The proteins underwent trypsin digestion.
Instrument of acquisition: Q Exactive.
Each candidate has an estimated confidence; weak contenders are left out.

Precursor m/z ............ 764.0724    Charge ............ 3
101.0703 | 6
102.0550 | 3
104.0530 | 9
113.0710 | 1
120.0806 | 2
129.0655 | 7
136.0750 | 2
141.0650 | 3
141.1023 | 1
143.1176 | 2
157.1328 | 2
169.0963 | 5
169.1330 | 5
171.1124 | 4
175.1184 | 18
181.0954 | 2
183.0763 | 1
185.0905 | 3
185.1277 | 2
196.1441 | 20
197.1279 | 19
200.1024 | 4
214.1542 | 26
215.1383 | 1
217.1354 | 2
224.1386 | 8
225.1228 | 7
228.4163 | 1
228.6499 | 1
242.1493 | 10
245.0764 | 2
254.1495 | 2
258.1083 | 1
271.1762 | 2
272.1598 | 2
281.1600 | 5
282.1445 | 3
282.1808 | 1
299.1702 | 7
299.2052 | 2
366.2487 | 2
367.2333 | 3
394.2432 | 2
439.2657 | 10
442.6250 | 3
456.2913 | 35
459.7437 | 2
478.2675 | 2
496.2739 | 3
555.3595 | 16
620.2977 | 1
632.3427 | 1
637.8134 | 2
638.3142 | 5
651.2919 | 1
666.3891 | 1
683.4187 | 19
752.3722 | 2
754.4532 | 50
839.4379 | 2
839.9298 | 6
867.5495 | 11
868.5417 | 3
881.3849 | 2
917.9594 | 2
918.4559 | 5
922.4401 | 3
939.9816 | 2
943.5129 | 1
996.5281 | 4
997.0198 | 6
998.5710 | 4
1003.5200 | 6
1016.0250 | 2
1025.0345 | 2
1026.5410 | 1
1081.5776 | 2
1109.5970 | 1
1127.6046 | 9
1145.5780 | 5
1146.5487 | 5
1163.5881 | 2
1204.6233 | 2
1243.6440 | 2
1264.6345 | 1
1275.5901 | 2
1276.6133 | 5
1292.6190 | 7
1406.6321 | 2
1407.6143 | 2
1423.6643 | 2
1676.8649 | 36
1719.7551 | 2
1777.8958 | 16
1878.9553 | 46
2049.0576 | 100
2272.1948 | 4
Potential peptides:
* QLGLTTPTTLDEMIAQVPAIR, carrying a sodium ion in place of a proton (+21.982 Da) at an undetermined site	0.90
Observed mass: 2289.195 Da
Interpreted peaks:
a1	101.0703
imm. E	102.0550
imm. M	104.0530
PA-CO internal	141.1023
LG-CO internal	143.1176
IA-CO internal	157.1328
PA internal	169.0963
VP-CO internal	169.1330
LG internal	171.1124
y1	175.1184
IA internal	185.1277
VP internal	197.1279
AQ internal	200.1024
a2	214.1542
LT internal	215.1383
b2-H2O	224.1386
b2-NH3	225.1228
y4++	228.6499
b2	242.1493
GLT-H2O internal	254.1495
a3	271.1762
GLT internal	272.1598
b3-H2O	281.1600
b3-NH3	282.1445
PAI internal	282.1808
b3	299.1702
b4-H2O	394.2432
y4-NH3	439.2657
y4	456.2913
b5-NH3	496.2739
y5	555.3595
y6-NH3	666.3891
y6	683.4187
y7	754.4532
y8	867.5495
y17++	939.9816
y18++	996.5281
y9	998.5710
y19-H2O++	1016.0250
y19++	1025.0345
y20++	1081.5776
y10-H2O	1109.5970
b11-H2O	1145.5780
b11-NH3	1146.5487
b11	1163.5881
y11	1264.6345
b12-NH3	1275.5901
b12	1292.6190
b13-NH3	1406.6321
b13	1423.6643
y15	1676.8649
y16	1777.8958
y17	1878.9553
y19	2049.0576